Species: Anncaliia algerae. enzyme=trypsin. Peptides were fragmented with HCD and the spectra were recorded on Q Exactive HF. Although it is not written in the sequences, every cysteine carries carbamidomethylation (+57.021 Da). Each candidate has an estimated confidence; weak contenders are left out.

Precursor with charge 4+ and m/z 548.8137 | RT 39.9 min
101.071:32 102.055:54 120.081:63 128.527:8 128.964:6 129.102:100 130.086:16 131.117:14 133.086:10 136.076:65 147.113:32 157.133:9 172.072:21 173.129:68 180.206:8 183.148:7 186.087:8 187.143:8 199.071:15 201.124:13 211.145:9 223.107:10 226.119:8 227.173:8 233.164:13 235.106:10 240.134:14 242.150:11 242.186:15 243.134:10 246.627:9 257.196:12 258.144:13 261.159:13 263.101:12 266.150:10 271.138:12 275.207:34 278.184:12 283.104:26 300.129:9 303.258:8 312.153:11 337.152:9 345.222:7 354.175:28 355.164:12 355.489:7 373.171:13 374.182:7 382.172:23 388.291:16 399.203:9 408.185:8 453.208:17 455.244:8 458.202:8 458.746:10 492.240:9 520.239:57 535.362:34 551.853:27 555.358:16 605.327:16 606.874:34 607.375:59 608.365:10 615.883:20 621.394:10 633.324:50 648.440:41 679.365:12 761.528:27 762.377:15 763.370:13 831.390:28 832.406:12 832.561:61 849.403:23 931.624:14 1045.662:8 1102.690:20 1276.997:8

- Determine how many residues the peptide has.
  Length: 19 residues.

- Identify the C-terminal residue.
  Lysine (K).

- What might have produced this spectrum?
  KEDFIESIQGNVALLFLKK
Match confidence: 0.99

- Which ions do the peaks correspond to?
  101.071 imm. Q; 102.055 imm. E; 120.081 imm. F; 129.102 y1-H2O+; 130.086 y1-NH3+; 147.113 y1+; 172.072 internal GN; 173.129 internal SI-CO; 186.087 internal QG; 201.124 internal SI; 227.173 internal LL; 233.164 internal FI-CO; 235.106 internal DF-CO; 240.134 b2-H2O+; 242.150 internal IQ; 242.186 internal LK; 243.134 internal IE; 257.196 y2-H2O+; 258.144 b2+; 261.159 internal FI; 263.101 internal DF; 271.138 internal GNV; 275.207 y2+; 300.129 internal QGN; 355.164 b3-H2O+; 373.171 b3+; 388.291 y3+; 520.239 b4+; 535.362 y4+; 551.853 y10++; 605.327 a5+; 607.375 y11-NH3++; 615.883 y11++; 633.324 b5+; 648.440 y5+; 761.528 y6+; 762.377 b6+; 831.390 b7-H2O+; 832.561 y7+; 849.403 b7+; 931.624 y8+; 1045.662 y9+; 1102.690 y10+